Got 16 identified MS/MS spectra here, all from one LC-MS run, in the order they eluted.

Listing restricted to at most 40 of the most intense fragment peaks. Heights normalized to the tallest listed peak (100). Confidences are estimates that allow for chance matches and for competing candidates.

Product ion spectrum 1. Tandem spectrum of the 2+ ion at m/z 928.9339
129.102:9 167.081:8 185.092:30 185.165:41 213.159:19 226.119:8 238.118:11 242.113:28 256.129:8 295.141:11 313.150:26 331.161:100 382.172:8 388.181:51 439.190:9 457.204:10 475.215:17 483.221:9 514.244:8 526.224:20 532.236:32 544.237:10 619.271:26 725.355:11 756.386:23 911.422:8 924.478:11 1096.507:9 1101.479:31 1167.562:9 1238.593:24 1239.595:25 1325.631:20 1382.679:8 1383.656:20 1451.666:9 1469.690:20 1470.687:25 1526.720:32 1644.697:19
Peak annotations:
331.161	y4+
388.181	y5+ +G
475.215	y6+ +S
532.236	y7+ +G
619.271	y8+ +S
1101.479	y14+
1644.697	y19+
213.159	b2+ +LV
514.244	b5+ +DDA
756.386	b7+ +NK
924.478	b9+ +PA
1096.507	b11+ +GD
1167.562	b12+ +A
1238.593	b13+ +A
1325.631	b14+ +S
1382.679	b15+ +G
1469.690	b16+ +S
1526.720	b17+ +G
313.150	y4-H2O+
457.204	y6-H2O+
1451.666	b16-H2O+
185.165	a2+
167.081	int(PS-H2O)
185.092	int(PS)
226.119	int(PAG)
238.118	int(PSA-H2O)
242.113	int(SGP)
256.129	int(PSA)
483.221	int(PAGDAA)
1239.595	b13+ iso1
1470.687	b16+ iso1
Sequences that fit:
* LVDDANKPAGDAASGSGPSAG	99%
PTMs: none
Precursor error: -0.8 ppm
Share of listed intensity explained: 87%

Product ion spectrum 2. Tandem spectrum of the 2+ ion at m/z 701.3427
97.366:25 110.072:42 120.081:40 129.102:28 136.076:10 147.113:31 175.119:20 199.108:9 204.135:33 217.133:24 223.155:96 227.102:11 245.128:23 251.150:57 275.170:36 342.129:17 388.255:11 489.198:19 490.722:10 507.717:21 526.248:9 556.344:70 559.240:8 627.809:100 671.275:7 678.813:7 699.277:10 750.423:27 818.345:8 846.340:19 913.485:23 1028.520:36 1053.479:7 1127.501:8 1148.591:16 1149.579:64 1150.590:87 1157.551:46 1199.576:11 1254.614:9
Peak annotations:
147.113	y1+ +K
204.135	y2+ +G
275.170	y3+ +A
388.255	y4+ +L
556.344	y6+ +PA
750.423	y8+ +GH
913.485	y9+ +Y
1028.520	y10+ +D
1157.551	y11+ +E
1254.614	y12+ +P
627.809	y12++
245.128	b2+ +FP
489.198	b4+ +ED
846.340	b7+ +YGH
507.717	b9++ +PA
1127.501	b10+ +L
129.102	y1-H2O+
217.133	a2+
818.345	a7+
199.108	int(PE-CO)
227.102	int(PE)
342.129	int(PED)
699.277	int(PEDYGH)
110.072	Imm-H
120.081	Imm-F
136.076	Imm-Y
Sequences that fit:
* FPEDYGHPALAGK	99%
PTMs: none
Precursor error: -1.2 ppm
Share of listed intensity explained: 63%

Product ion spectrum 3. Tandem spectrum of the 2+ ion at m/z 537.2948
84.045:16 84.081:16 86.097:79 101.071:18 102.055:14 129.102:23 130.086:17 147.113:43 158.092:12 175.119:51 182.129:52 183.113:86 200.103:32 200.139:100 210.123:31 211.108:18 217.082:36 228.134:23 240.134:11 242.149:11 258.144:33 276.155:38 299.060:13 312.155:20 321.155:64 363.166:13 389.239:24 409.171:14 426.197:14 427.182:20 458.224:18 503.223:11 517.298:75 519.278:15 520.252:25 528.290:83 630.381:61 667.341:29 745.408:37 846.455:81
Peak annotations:
147.113	y1+ +K
276.155	y2+ +E
389.239	y3+ +I
517.298	y5+ +GA
630.381	y6+ +L
745.408	y7+ +D
846.455	y8+ +T
228.134	b2+ +QV
129.102	y1-H2O+
130.086	y1-NH3+
258.144	y2-H2O+
210.123	b2-H2O+
211.108	b2-NH3+
312.155	b3-NH3+
426.197	b4-H2O+
427.182	b4-NH3+
667.341	b7-H2O+
101.071	a1+
200.139	a2+
528.290	prec-H2O++
217.082	int(TD)
242.149	int(LGA)
84.045	Imm-E-H2O
84.081	Imm-K-NH3
86.097	Imm-L/I
102.055	Imm-E
Sequences that fit:
* QVTDLGAIEK	99%
PTMs: none
Precursor error: -1.3 ppm
Share of listed intensity explained: 70%

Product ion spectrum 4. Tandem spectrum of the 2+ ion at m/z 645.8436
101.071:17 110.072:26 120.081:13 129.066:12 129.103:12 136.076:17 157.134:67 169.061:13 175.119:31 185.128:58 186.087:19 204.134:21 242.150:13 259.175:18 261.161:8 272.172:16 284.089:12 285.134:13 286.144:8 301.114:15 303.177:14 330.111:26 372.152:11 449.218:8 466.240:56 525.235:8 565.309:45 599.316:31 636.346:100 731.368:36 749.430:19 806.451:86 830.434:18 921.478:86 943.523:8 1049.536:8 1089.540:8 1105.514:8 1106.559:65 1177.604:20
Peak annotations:
175.119	y1+ +R
303.177	y2+ +Q
466.240	y3+ +Y
565.309	y4+ +V
636.346	y5+ +A
749.430	y6+ +L
806.451	y7+ +G
921.478	y8+ +D
1049.536	y9+ +Q
1106.559	y10+ +G
1177.604	y11+ +A
185.128	b2+ +LA
242.150	b3+ +G
449.218	y3-NH3+
1089.540	y10-NH3+
525.235	b6-NH3+
157.134	a2+
129.066	int(AG)
186.087	int(GQ)
301.114	int(GQD)
372.152	int(AGQD)
101.071	Imm-Q
136.076	Imm-Y
Sequences that fit:
* LAGQDGLAVYQR	99%
PTMs: none
Precursor error: -0.1 ppm
Share of listed intensity explained: 73%

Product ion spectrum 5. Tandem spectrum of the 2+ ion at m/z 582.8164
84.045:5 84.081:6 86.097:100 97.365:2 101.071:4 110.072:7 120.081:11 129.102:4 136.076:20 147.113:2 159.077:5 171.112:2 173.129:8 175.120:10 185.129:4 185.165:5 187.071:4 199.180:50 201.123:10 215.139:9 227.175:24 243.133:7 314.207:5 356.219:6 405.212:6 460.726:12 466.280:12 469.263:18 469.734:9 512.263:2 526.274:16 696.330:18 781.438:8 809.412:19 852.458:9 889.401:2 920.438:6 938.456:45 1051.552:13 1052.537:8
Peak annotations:
175.120	y1+ +R
466.280	y3+ +KY
696.330	y5+ +DD
809.412	y6+ +L
405.212	y6++
938.456	y7+ +E
469.734	y7++
1051.552	y8+ +L
526.274	y8++
227.175	b2+ +IL
356.219	b3+ +E
920.438	y7-H2O+
460.726	y7-H2O++
199.180	a2+
215.139	int(LE-CO)
243.133	int(LE)
84.045	Imm-E-H2O
84.081	Imm-K-NH3
86.097	Imm-L/I
136.076	Imm-Y
Sequences that fit:
* ILELDDKYR	99%
PTMs: none
Precursor error: -0.3 ppm
Share of listed intensity explained: 76%

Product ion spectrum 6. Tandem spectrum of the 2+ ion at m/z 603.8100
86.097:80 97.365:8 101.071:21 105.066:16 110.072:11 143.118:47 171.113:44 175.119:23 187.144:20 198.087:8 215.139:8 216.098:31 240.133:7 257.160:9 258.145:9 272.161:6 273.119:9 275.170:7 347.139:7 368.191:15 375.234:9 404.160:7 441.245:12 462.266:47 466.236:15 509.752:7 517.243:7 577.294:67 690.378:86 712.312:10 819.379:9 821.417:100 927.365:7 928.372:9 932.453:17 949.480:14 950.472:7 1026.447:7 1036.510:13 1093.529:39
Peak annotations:
175.119	y1+ +R
375.234	y3+ +SI
462.266	y4+ +S
577.294	y5+ +D
690.378	y6+ +I
821.417	y7+ +M
949.480	y8+ +Q
1036.510	y9+ +S
1093.529	y10+ +G
171.113	b2+ +LG
258.145	b3+ +S
517.243	b5+ +QM
932.453	y8-NH3+
466.236	y8-H2O++
509.752	y9-H2O++
240.133	b3-H2O+
368.191	b4-H2O+
143.118	a2+
198.087	int(SQ-H2O)
216.098	int(SQ)
273.119	int(GSQ)
347.139	int(SQM)
404.160	int(GSQM)
86.097	Imm-L/I
101.071	Imm-Q
Sequences that fit:
* LGSQMIDSSIR	99%
PTMs: none
Precursor error: -1.6 ppm
Share of listed intensity explained: 84%

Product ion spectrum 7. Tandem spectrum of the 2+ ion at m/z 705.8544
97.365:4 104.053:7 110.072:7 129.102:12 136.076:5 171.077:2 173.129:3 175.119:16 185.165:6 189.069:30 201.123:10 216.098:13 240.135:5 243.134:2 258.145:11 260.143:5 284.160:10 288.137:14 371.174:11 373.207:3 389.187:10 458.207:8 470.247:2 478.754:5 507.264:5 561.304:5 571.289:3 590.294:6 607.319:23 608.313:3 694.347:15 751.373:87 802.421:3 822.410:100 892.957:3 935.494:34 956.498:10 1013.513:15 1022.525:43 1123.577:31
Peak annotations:
175.119	y1+ +R
607.319	y5+
694.347	y6+ +S
751.373	y7+ +G
822.410	y8+ +A
935.494	y9+ +L
1022.525	y10+ +S
1123.577	y11+ +T
189.069	b2+ +MG
288.137	b3+ +V
389.187	b4+ +T
590.294	y5-NH3+
371.174	b4-H2O+
458.207	b5-H2O+
571.289	b6-H2O+
260.143	a3+
173.129	int(VT-CO)
201.123	int(VT)
216.098	int(AGS)
240.135	int(GVT-H2O)
258.145	int(GVT)
373.207	int(TSLA)
104.053	Imm-M
136.076	Imm-Y
Sequences that fit:
* MGVTSLAGSPTAYR	99%
PTMs: none
Precursor error: -2.2 ppm
Share of listed intensity explained: 84%

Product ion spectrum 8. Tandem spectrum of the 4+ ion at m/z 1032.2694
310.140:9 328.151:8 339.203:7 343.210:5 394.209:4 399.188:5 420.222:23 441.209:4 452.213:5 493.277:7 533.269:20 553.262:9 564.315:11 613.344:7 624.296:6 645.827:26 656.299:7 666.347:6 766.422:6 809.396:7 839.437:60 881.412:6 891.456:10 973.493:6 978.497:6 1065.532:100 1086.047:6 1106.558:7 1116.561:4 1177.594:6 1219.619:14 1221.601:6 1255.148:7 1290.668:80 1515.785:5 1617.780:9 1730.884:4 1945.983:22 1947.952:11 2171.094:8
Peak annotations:
343.210	y3+ +PAR
613.344	y6+ +AQA
839.437	y8+ +PE
420.222	y8++
1065.532	y10+ +PE
533.269	y10++
645.827	y12++ +PQ
1617.780	y15+ +PTE
809.396	y15++
978.497	y19++
766.422	b7+
1106.558	b10+ +PQD
1177.594	b11+ +A
1290.668	b12+ +L
1515.785	b14+ +PQ
1730.884	b16+ +SQ
1945.983	b18+ +SQ
973.493	b18++
2171.094	b20+ +PQ
1086.047	b20++
1219.619	b23++ +PAV
1255.148	b24++ +A
310.140	int(PTE-H2O)
328.151	int(PTE)
339.203	int(LPQ)
394.209	int(PQPA)
399.188	int(APTE)
441.209	int(PQSQ)
452.213	int(EPQP)
493.277	int(PQPAV)
553.262	int(PTEPQ)
564.315	int(PQPAVA)
656.299	int(PQSQSQ)
Sequences that fit:
* ALAQPERPQDALPQSQSQPQPAVAPTEPQPEPEAQAPAR	90%
PTMs: none
Precursor error: -0.7 ppm
Share of listed intensity explained: 91%

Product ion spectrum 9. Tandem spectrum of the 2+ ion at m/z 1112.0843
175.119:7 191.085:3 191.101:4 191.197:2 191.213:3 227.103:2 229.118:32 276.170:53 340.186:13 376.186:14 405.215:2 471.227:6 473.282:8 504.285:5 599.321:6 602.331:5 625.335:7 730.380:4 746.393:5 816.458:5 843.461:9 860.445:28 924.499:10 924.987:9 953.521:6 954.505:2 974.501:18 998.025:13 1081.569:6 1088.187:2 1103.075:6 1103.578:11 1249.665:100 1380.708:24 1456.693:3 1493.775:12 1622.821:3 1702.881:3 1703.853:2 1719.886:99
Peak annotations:
175.119	y1+ +R
473.282	y4+ +AQV
602.331	y5+ +E
816.458	y7+ +TI
953.521	y8+ +H
1081.569	y10+ +GA
1249.665	y12+ +PA
625.335	y12++
1380.708	y13+ +M
1493.775	y14+ +L
1622.821	y15+ +E
1719.886	y16+ +P
860.445	y16++
924.499	y17++ +K
998.025	y18++ +F
229.118	b2+ +VE
376.186	b3+ +F
504.285	b4+ +K
730.380	b6+ +PE
843.461	b7+ +L
974.501	b8+ +M
1103.075	prec-H2O++
1103.578	prec-NH3++
227.103	int(PE)
276.170	int(FK)
340.186	int(PEL)
405.215	int(EFK)
471.227	int(PELM)
Sequences that fit:
* VEFKPELMPAGAHTIEAQVR	99%
PTMs: none
Precursor error: +1.0 ppm
Share of listed intensity explained: 92%

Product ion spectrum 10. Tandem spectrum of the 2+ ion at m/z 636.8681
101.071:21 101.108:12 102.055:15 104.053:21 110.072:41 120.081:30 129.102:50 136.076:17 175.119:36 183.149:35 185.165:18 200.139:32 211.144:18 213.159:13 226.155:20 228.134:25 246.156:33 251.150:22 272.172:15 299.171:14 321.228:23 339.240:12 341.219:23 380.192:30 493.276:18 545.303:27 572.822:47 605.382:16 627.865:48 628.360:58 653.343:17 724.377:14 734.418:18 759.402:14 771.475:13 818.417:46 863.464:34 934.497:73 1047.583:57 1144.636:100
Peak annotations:
175.119	y1+ +R
605.382	y5+
734.418	y6+ +E
863.464	y7+ +E
934.497	y8+ +A
1047.583	y9+ +L
1144.636	y10+ +P
572.822	y10++
226.155	b2+ +KP
339.240	b3+ +L
321.228	b3-H2O+
101.108	a1+
627.865	prec-H2O++
628.360	prec-NH3++
183.149	int(PL-CO)
211.144	int(PL)
102.055	Imm-E
120.081	Imm-F
Sequences that fit:
* KPLAEELLFGR	99%
PTMs: none
Precursor error: -1.7 ppm
Share of listed intensity explained: 56%

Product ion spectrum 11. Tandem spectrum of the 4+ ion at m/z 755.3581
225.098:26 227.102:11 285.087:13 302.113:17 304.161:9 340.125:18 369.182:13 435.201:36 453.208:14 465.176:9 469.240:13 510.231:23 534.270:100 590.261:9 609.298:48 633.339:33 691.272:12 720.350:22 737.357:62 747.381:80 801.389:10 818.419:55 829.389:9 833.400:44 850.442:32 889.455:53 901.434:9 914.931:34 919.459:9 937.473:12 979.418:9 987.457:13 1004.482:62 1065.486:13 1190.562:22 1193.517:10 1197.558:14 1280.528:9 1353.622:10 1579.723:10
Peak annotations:
304.161	y2+ +ER
435.201	y3+ +M
534.270	y4+ +V
633.339	y5+ +V
747.381	y6+ +N
818.419	y7+ +A
889.455	y8+ +A
1004.482	y9+ +D
1190.562	y10+ +W
1353.622	y11+ +Y
1579.723	y13+ +PE
225.098	b2+ +SH
340.125	b3+ +D
453.208	b4+ +L
510.231	b5+ +G
609.298	b6+ +V
737.357	b7+ +Q
369.182	b7++
850.442	b8+ +I
937.473	b9+ +S
469.240	b9++
1197.558	b11+ +ME
720.350	b13++ +KN
833.400	b15++ +PE
914.931	b16++ +Y
1065.486	b18++ +WD
801.389	y7-NH3+
987.457	y9-NH3+
919.459	b9-H2O+
227.102	int(PE)
302.113	int(WD)
465.176	int(YWD)
691.272	int(PEYWD)
Sequences that fit:
* SHDLGVQISMEKNPEYWDAANVVMER	99%
PTMs: none
Precursor error: +0.7 ppm
Share of listed intensity explained: 93%

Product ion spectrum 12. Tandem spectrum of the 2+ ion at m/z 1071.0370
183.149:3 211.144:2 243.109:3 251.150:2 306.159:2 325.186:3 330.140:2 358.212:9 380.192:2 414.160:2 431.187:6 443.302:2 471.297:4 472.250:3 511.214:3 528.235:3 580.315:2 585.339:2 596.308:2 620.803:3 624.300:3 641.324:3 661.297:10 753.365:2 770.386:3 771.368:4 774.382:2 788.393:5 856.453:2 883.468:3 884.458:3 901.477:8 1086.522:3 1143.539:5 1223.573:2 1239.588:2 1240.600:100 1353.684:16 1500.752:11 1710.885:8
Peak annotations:
306.159	y2+ +MR
661.297	y5+ +PEE
774.382	y6+ +I
1086.522	y9+ +PTN
1143.539	y10+ +G
1240.600	y11+ +P
620.803	y11++
1353.684	y12+ +I
1500.752	y13+ +F
1710.885	y15+ +PI
431.187	b4+
528.235	b5+ +P
641.324	b6+ +I
788.393	b7+ +F
901.477	b8+ +I
1223.573	y11-NH3+
414.160	b4-NH3+
511.214	b5-NH3+
624.300	b6-NH3+
770.386	b7-H2O+
771.368	b7-NH3+
883.468	b8-H2O+
884.458	b8-NH3+
183.149	int(PI-CO)
211.144	int(PI)
243.109	int(QN)
325.186	int(NPI)
330.140	int(SQN)
358.212	int(PIF)
471.297	int(PIFI)
Sequences that fit:
* TSQNPIFIPGPTNIPEEMR	99%
PTMs: none
Precursor error: -1.3 ppm
Share of listed intensity explained: 92%

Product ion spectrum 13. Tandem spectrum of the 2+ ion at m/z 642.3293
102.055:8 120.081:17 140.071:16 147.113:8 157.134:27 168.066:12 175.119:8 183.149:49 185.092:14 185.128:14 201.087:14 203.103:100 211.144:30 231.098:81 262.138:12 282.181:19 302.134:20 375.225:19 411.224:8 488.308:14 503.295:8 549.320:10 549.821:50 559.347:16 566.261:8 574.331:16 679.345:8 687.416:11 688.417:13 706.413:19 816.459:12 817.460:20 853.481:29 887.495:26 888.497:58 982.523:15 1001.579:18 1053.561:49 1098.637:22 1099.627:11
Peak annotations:
147.113	y1+ +K
262.138	y2+ +D
375.225	y3+ +L
488.308	y4+ +L
559.347	y5+ +A
706.413	y6+ +F
853.481	y7+ +F
982.523	y8+ +E
1053.561	y9+ +A
231.098	b2+ +TE
302.134	b3+ +A
203.103	a2+
201.087	int(EA)
102.055	Imm-E
120.081	Imm-F
Sequences that fit:
* TEAEFFALLDK	99%
PTMs: none
Precursor error: -0.4 ppm
Share of listed intensity explained: 47%
Probably co-isolated: ALPLAELAQLSR, 2+, precursor 641.38. Ions: y1+ 175.119, b2+ 185.128, b3+ 282.181, y4+ 503.295, y5+ 574.331, y6+ 687.416, y7+ 816.459, y8+ 887.495

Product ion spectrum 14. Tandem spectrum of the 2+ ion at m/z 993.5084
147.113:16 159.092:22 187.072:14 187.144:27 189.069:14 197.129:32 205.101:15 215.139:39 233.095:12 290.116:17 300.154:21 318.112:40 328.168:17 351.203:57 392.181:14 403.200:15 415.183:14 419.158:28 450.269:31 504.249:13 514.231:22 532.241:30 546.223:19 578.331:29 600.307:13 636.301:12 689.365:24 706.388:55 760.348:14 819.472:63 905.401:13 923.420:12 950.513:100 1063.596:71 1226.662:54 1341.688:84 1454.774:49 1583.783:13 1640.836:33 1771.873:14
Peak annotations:
147.113	y1+ +K
351.203	y3+ +GF
450.269	y4+ +V
578.331	y5+ +Q
706.388	y6+ +Q
819.472	y7+ +I
950.513	y8+ +M
1063.596	y9+ +L
1226.662	y10+ +Y
1341.688	y11+ +D
1454.774	y12+ +L
1640.836	y14+ +GE
1771.873	y15+ +M
215.139	b2+ +IT
403.200	b4+ +MG
532.241	b5+ +E
760.348	b7+ +LD
923.420	b8+ +Y
689.365	y6-NH3+
197.129	b2-H2O+
328.168	b3-H2O+
514.231	b5-H2O+
905.401	b8-H2O+
187.144	a2+
504.249	a5+
187.072	int(GE)
189.069	int(MG)
205.101	int(TM-CO)
233.095	int(TM)
290.116	int(TMG)
300.154	int(GEL)
318.112	int(MGE)
392.181	int(LDY)
415.183	int(GELD)
419.158	int(TMGE)
Sequences that fit:
* ITMGELDYLMIQQVGFK	99%
PTMs: none
Precursor error: +1.0 ppm
Share of listed intensity explained: 93%

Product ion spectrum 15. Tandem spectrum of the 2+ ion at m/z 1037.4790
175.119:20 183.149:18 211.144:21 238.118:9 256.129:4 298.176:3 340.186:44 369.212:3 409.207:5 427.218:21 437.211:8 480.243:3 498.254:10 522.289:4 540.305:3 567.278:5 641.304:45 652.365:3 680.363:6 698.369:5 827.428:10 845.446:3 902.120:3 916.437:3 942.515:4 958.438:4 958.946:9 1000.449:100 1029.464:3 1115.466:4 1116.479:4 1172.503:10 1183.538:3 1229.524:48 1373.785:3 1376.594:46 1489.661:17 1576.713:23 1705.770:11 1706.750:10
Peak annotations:
175.119	y1+ +R
437.211	y3+ +FD
641.304	y5+ +GF
1000.449	y8+ +PFD
1115.466	y9+ +D
1172.503	y10+ +G
1229.524	y11+ +G
1376.594	y12+ +F
1489.661	y13+ +L
1576.713	y14+ +S
1705.770	y15+ +E
958.438	y17++ +PL
256.129	b3+ +ASP
369.212	b4+ +L
498.254	b5+ +E
698.369	b7+ +SL
845.446	b8+ +F
238.118	b3-H2O+
480.243	b5-H2O+
567.278	b6-H2O+
680.363	b7-H2O+
827.428	b8-H2O+
183.149	int(PL-CO)
211.144	int(PL)
298.176	int(SPL)
340.186	int(PLE)
427.218	int(SPLE)
540.305	int(PLESL)
1116.479	y9+ iso1
Sequences that fit:
* ASPLESLFGGDPFDGFFDR	99%
PTMs: none
Precursor error: -2.2 ppm
Share of listed intensity explained: 91%

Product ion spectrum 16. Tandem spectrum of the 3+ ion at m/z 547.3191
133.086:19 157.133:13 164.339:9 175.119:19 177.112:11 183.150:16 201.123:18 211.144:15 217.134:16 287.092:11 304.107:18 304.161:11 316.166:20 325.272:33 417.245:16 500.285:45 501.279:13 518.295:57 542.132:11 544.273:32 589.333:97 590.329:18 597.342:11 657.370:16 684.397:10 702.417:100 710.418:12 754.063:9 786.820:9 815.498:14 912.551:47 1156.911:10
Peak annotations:
175.119	y1+ +R
304.161	y2+ +E
417.245	y3+ +L
518.295	y4+ +T
589.333	y5+ +A
702.417	y6+ +L
815.498	y7+ +I
912.551	y8+ +P
544.273	b5+
657.370	b6+ +I
500.285	y4-H2O+
684.397	y6-H2O+
201.123	a2+
183.150	int(PI-CO)
211.144	int(PI)
316.166	int(PFA)
597.342	int(PFAIAP)
Sequences that fit:
* LDPFAIAPILATLER	99%
PTMs: none
Precursor error: +0.6 ppm
Share of listed intensity explained: 72%

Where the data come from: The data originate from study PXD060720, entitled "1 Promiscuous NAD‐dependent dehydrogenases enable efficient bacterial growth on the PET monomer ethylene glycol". The origin of the sample is Paracoccus denitrificans SD1. Protein cleavage by trypsin. Spectra were recorded on Orbitrap Exploris 480 using HCD fragmentation.